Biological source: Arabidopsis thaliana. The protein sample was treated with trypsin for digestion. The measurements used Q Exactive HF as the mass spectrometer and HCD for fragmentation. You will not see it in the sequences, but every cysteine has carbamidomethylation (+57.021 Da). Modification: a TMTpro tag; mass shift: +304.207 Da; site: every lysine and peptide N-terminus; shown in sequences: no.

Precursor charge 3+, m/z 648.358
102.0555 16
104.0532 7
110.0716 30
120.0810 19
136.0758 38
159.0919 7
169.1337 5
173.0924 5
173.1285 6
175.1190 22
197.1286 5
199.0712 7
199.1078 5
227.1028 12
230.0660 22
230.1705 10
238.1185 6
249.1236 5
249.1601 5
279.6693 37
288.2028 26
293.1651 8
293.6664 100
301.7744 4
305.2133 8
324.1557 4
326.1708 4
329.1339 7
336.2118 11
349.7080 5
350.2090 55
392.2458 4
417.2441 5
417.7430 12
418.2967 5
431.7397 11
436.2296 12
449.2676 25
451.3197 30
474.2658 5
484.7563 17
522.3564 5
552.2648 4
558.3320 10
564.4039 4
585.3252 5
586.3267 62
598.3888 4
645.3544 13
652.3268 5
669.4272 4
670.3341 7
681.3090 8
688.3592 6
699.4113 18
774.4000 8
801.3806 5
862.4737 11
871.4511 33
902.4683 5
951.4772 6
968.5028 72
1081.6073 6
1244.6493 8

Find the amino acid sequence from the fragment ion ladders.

The precursor at m/z 648.358 with charge 3+ has a neutral mass of 1942.052 Da.

y ladder as read from the C-terminus, with water plus a proton (19.018) as the base:
y1 175.1190: +156.1012 = R
y2 288.2028: +113.0838 = L/I
y3 417.2441: +129.0413 = E
y5 645.3544: +228.1103 = a gap (could be D + L/I, or E + V, or M + P, in either order)
y6 774.4000: +129.0456 = E
y7 871.4511: +97.0511 = P
y8 968.5028: +97.0517 = P
y10 1244.6493: +276.1465 = a gap (could be L/I + Y, in either order)
Beyond the last y ion, up to the whole peptide (MH+): 698.41 = an unread stretch

b series from the N-terminal end, starting value H+ (1.007):
b1 392.2458: +391.2385 = S with the terminal +304.21
b2 449.2676: +57.0218 = G
b3 586.3267: +137.0591 = H
b4 699.4113: +113.0846 = L/I
b5 862.4737: +163.0624 = Y

The complement of y 968.5028 lies 113.09 from b 862.4737: L/I

Sequence with mass gaps: SGHLYLPPE<228.1103>ELR. L = Leu or Ile.

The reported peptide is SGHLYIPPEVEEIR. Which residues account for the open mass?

- VE: calculated 228.111, observed 228.1103
The whole peptide comes to 1942.048 Da, against 1942.052 measured.

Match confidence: confident
Fragment annotation: 102.0555 imm. E; 110.0716 imm. H; 136.0758 imm. Y; 175.1190 y1; 199.1078 PE-CO internal; 227.1028 PE internal; 288.2028 y2; 293.6664 b3^2; 305.2133 whole tag; 324.1557 PPE internal; 326.1708 PEV internal; 350.2090 b4^2; 392.2458 b1; 417.2441 y3; 431.7397 b5^2; 436.2296 y7^2; 449.2676 b2; 484.7563 y8^2; 552.2648 PPEVE internal; 558.3320 a3; 586.3267 b3; 645.3544 y5; 681.3090 PPEVEE internal; 699.4113 b4; 774.4000 y6; 862.4737 b5; 871.4511 y7; 951.4772 y8-NH3; 968.5028 y8; 1244.6493 y10
Probably mixed in: DYSMATADVVDAEVR, charge 3, m/z 649.32; its peaks: 474.2658 y4; 670.3341 b3; 688.3592 y6; 801.3806 b4